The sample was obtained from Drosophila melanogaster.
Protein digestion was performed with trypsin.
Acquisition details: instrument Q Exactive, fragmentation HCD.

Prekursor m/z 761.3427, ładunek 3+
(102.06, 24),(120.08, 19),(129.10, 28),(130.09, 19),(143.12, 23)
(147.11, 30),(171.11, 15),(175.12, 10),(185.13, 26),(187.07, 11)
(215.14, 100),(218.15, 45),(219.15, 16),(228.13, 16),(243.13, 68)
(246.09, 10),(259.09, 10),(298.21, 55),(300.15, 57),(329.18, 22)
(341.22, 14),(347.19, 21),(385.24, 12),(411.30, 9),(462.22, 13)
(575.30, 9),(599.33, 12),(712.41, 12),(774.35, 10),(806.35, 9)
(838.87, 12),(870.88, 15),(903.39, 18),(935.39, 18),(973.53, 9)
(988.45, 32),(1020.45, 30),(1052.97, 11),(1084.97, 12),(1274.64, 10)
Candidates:
1. IEGLEEEM(ox)DTMRQELDEAK - 0.60
2. IEGLEEEMDTM(ox)RQELDEAK - 0.40
From protein: Geminin (geminin, Q7JX41); Species: Drosophila melanogaster; Observed mass: 2281.006 Da
Peaks accounted for for the first candidate: [(147.11, "y1"), (218.15, "y2"), (347.19, "y3"), (462.22, "y4"), (575.30, "y5"), (806.35, "y13 2+"), (870.88, "y14 2+"), (935.39, "y15 2+"), (1020.45, "y17 2+"), (1084.97, "y18 2+"), (243.13, "b2"), (300.15, "b3"), (129.10, "y1-H2O"), (130.09, "y1-NH3"), (329.18, "y3-H2O"), (774.35, "y13-CH4SO 2+"), (838.87, "y14-CH4SO 2+"), (903.39, "y15-CH4SO 2+"), (988.45, "y17-CH4SO 2+"), (1052.97, "y18-CH4SO 2+"), (215.14, "a2"), (143.12, "int(GL-CO)"), (171.11, "int(GL)"), (187.07, "int(EG)"), (259.09, "int(EE)"), (102.06, "imm E")]